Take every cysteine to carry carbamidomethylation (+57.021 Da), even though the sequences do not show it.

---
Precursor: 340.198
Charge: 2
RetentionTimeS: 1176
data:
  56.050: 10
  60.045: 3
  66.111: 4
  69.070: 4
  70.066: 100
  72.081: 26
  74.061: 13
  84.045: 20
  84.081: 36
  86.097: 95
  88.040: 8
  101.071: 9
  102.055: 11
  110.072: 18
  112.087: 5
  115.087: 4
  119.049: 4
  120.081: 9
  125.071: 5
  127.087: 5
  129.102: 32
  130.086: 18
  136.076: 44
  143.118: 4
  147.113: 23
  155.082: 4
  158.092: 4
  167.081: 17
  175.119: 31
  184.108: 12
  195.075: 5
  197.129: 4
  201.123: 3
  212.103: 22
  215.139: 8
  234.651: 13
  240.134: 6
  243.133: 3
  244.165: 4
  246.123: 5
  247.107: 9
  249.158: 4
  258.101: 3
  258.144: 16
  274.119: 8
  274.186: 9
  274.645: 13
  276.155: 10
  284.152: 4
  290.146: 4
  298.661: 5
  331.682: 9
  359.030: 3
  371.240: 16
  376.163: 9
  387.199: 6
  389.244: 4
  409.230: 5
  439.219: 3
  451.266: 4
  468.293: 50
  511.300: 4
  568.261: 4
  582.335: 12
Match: GGPPPVR
ID confidence: 0.40
Other possibilities: PGGPVPR, probability 0.20
More than one sequence is compatible with the scan.
Neutral mass: 678.381 Da
Matched peaks (top candidate): 70.066 is P immonium; 72.081 is V immonium; 112.087 is R-NH3 immonium; 158.092 is y1-NH3; 175.119 is y1; 184.108 is a3; 212.103 is b3; 234.651 is y4²⁺; 274.186 is y2; 331.682 is parent-NH3²⁺; 371.240 is y3; 451.266 is y4-NH3; 468.293 is y4

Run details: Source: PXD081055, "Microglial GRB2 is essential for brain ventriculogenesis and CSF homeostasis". The sample was obtained from Mus musculus. Digestion enzyme: trypsin. Acquisition details: instrument Q Exactive Plus, fragmentation HCD.